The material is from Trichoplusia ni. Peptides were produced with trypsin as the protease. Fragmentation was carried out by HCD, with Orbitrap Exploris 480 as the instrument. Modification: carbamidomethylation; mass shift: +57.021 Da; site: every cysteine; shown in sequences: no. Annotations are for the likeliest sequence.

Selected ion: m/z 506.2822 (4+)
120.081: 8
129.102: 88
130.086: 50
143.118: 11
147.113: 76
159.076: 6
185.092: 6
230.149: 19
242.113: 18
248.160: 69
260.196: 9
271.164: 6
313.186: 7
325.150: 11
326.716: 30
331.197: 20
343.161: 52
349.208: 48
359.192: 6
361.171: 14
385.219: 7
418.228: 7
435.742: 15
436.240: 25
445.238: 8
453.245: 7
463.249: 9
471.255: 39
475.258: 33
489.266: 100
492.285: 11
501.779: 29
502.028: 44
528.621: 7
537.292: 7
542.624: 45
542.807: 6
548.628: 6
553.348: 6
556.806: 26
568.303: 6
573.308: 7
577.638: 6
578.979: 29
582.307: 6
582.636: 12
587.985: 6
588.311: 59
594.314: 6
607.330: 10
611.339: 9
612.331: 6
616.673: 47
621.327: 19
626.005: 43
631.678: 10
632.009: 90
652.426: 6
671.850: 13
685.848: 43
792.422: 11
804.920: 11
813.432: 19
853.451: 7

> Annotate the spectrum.
147.11 y1, 260.20 y2, 652.43 y5, 326.72 y5++, 385.22 b3, 271.16 b4++, 435.74 b7++, 492.29 b8++, 556.81 b9++, 621.33 b10++, 685.85 b11++, 813.43 b13++, 542.62 b13+++, 588.31 b14+++, 626.01 b15+++, 129.10 y1-H2O, 130.09 y1-NH3, 568.30 y9-NH3++, 853.45 b7-NH3, 804.92 b13-NH3++, 501.78 precursor-H2O++++, 502.03 precursor-NH3++++

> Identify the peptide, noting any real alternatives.
* LRDRVTELEEEVRHLK - 0.99

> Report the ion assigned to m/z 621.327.
The peak at m/z 621.327 is b10++: the first 10 residues (LRDRVTELEE), charge 2+.

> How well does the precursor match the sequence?
Using the theoretical m/z of 506.2827, one obtains an error of -1.0 ppm.

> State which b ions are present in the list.
b3, b4, b7, b8, b9, b10, b11, b13, b14 and b15.